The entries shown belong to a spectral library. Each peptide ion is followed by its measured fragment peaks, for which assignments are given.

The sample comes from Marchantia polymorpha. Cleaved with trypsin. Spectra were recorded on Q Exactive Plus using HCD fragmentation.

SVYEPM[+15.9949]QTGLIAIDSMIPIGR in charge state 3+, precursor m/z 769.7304
104.053 | 6 immonium M
136.075 | 24 immonium Y
157.133 | 10 internal IA-CO
159.112 | 18 a2
175.118 | 5 y1
183.148 | 3 internal IP-CO
185.128 | 9 internal IA
187.107 | 16 b2
203.066 | 3 internal DS
211.143 | 3 internal IP
221.641 | 6 y4(2+)
229.117 | 4 internal ID
232.139 | 8 y2
245.095 | 7 internal PM[+15.9949]
265.118 | 3 internal YE-CO
293.112 | 17 internal YE
298.138 | 4 internal IDS-H2O
300.154 | 5 internal AID
305.149 | 3
316.149 | 4 internal IDS
345.222 | 3 y3
350.170 | 13 b3
373.152 | 11 internal PM[+15.9949]Q
424.265 | 3 y4-H2O
425.249 | 7 y4-NH3
442.276 | 100 y4
451.217 | 3 a4
456.188 | 4
474.199 | 6 internal PM[+15.9949]QT
479.212 | 13 b4
496.211 | 4
505.215 | 3
531.220 | 3 internal PM[+15.9949]QTG
555.359 | 37 y5
561.759 | 6
616.311 | 3
618.300 | 6
644.306 | 9 internal PM[+15.9949]QTGL
653.819 | 4
686.399 | 19 y6
729.394 | 3
757.389 | 9
773.432 | 39 y7
823.311 | 3
828.427 | 8
870.448 | 4 y8-H2O
888.458 | 62 y8
914.984 | 5 y17(2+)
936.409 | 6
941.506 | 3
952.404 | 3 b8
991.417 | 3 b9-H2O
1001.541 | 25 y9
1009.425 | 10 b9
1049.498 | 2
1056.541 | 4
1072.577 | 25 y10
1104.503 | 6 b10-H2O
1105.484 | 3 b10-NH3
1120.525 | 3
1122.509 | 21 b10
1185.664 | 6 y11
1235.592 | 5 b11
1306.630 | 8 b12
Assignment confidence: very high

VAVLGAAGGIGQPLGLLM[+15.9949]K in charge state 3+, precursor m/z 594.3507
101.071 | 13 immonium Q
129.065 | 12 internal GA
129.102 | 6 y1-H2O
143.117 | 25 a2
147.112 | 7 y1
169.060 | 5
171.112 | 55 b2
183.149 | 17 internal PL-CO
185.164 | 6
186.087 | 25 internal GQ
211.143 | 8 internal PL
225.159 | 14
228.133 | 6 internal GGI
242.149 | 6 internal LGA
268.164 | 8 internal PLG
270.180 | 41 b3
271.177 | 10
284.197 | 7 internal AVL
294.147 | 18 y2
299.171 | 13 internal IGQ
313.187 | 4 internal LGAA
314.145 | 7
320.193 | 8
341.218 | 6 internal AVLG
348.704 | 5
355.269 | 6 a4
356.192 | 5 internal GIGQ
362.242 | 8 y7-CH4SO(2+)
381.249 | 7 internal PLGL
383.263 | 5 b4
394.240 | 52 y7(2+)
398.239 | 5
399.235 | 12
407.231 | 16 y3
412.250 | 9
427.227 | 12
449.264 | 6
469.271 | 7
483.293 | 6
484.247 | 6
494.333 | 7 internal PLGLL
511.323 | 9 b6
513.337 | 13 y5-CH4SO
520.316 | 4 y4
526.296 | 8
540.311 | 6
577.335 | 36 y5
579.322 | 5
582.359 | 6 b7
597.334 | 10
625.368 | 4
626.433 | 5
639.382 | 9 b8
668.407 | 5 a9
678.389 | 7 b9-H2O
690.420 | 13 y6
696.401 | 33 b9
723.474 | 44 y7-CH4SO
787.472 | 100 y7
809.486 | 7 b10
898.504 | 5 y8-NH3
908.554 | 8 y9-CH4SO
955.531 | 6 y9-NH3
972.552 | 24 y9
Assignment confidence: very high

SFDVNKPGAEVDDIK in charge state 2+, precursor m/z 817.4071
104.830 | 6
118.639 | 6
120.081 | 6 immonium F
129.102 | 34 y1-H2O
130.086 | 11 y1-NH3
136.075 | 12
141.102 | 6
143.081 | 7
147.113 | 23 y1
169.097 | 7
175.118 | 10
207.112 | 13 a2
214.118 | 7 internal VN
226.118 | 15 internal PGA
228.132 | 7
235.108 | 12 b2
242.113 | 7
243.144 | 19 internal NK
256.130 | 7
260.196 | 33 y2
284.196 | 11
350.134 | 49 b3
375.221 | 9 y3
407.228 | 9
411.224 | 6
416.212 | 15
421.209 | 10 a4
449.200 | 11 b4
497.279 | 10
508.285 | 7
537.232 | 6
563.250 | 8 b5
593.302 | 10 y11(2+)
676.364 | 18
683.342 | 6
684.276 | 11
700.355 | 7 y13(2+)
701.356 | 8
709.857 | 6
710.354 | 19
718.352 | 7 y6
808.901 | 7 prec-NH3(2+)
824.338 | 7
865.437 | 6
925.460 | 6 y9-H2O
937.465 | 9
943.469 | 100 y9
1051.490 | 16
1067.013 | 6
1071.548 | 12 y10
1097.489 | 12
1129.477 | 7
1130.486 | 8
1172.923 | 6
1185.601 | 20 y11
1211.529 | 16
1216.675 | 8
1217.679 | 20
1251.544 | 8
1258.581 | 6
1259.597 | 7 b12
1322.625 | 6
1374.622 | 23 b13
1487.698 | 8 b14
Assignment confidence: very high

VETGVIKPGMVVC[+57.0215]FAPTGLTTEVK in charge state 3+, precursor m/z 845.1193
105.059 | 5
120.081 | 19 immonium F
129.102 | 29 y1-H2O
133.043 | 15 immonium C(cam)
147.112 | 5 y1
199.107 | 4 internal PT
201.123 | 25 a2
229.118 | 32 b2
242.186 | 6 internal IK
246.181 | 7 y2
258.145 | 10 internal TGV
260.106 | 7 internal VC[+57.0215]
280.111 | 8 internal C[+57.0215]F-CO
286.119 | 3 internal PGM
308.106 | 8 internal C[+57.0215]F
330.164 | 6 b3
369.173 | 5 b4-H2O
371.228 | 5 internal TGVI
379.142 | 12 internal C[+57.0215]FA
385.189 | 7 internal PGMV
387.186 | 8 b4
407.175 | 4 internal VC[+57.0215]F
458.261 | 5 y4-H2O
468.244 | 3 b5-H2O
473.265 | 32 y9(2+)
476.270 | 6 y4
484.257 | 7 internal PGMVV
486.255 | 12 b5
500.268 | 3 y10-NH3(2+)
508.784 | 6 y10(2+)
513.284 | 9
556.312 | 4 b11(2+)
577.320 | 8 y5
599.338 | 9 b6
612.352 | 10
640.356 | 5
700.349 | 6
725.438 | 4
747.424 | 11 y7
772.385 | 5
799.417 | 6
848.471 | 10 y8
862.390 | 3
883.505 | 5
903.959 | 4 y17(2+)
919.449 | 4
927.515 | 5 y9-H2O
945.523 | 100 y9
968.006 | 5 y18(2+)
982.569 | 5
990.486 | 5
1012.547 | 7 b10
1016.560 | 29 y10
1024.548 | 5 y19(2+)
1103.087 | 3
1111.617 | 13 b11
1153.118 | 10 y22(2+)
1163.629 | 19 y11
1210.684 | 11 b12
1323.658 | 13 y12
1370.711 | 3 b13
1422.731 | 4 y13
1588.816 | 3 b15
1806.906 | 4 y17
Assignment confidence: very high

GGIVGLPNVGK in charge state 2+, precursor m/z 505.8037
110.072 | 7
115.050 | 4 b2
120.081 | 10
129.102 | 11 y1-H2O
130.086 | 3 y1-NH3
136.075 | 5
143.117 | 5 internal GI-CO
147.112 | 7 y1
157.097 | 3 internal VG
171.112 | 3 internal GI
175.071 | 4
175.086 | 4
175.118 | 9
181.096 | 3
183.112 | 4
185.055 | 4
185.165 | 11
187.107 | 3 y2-NH3
197.127 | 3
200.139 | 18 a3
204.134 | 11 y2
212.102 | 15 internal PN
225.159 | 3
228.134 | 83 b3
229.130 | 5
256.092 | 6
257.160 | 4
270.180 | 5 internal GIV
272.172 | 9
274.102 | 3
283.175 | 3
285.155 | 6
286.139 | 4
296.196 | 3
299.206 | 12 a4
303.201 | 13 y3
311.171 | 17 internal PNV
327.202 | 6 b4
349.189 | 4
356.229 | 9 a5
368.192 | 6 internal PNVG
370.243 | 4
384.224 | 3 b5
392.239 | 3 y8(2+)
398.240 | 3
417.245 | 4 y4
453.280 | 4
464.249 | 3
469.312 | 6
481.275 | 12
497.265 | 8 y5-NH3
510.304 | 3
514.297 | 100 y5
514.375 | 3
531.251 | 3
552.350 | 3
580.343 | 5
627.383 | 13 y6
666.359 | 3
684.402 | 91 y7
737.395 | 6
783.469 | 49 y8
797.412 | 11
808.430 | 3
Assignment confidence: very high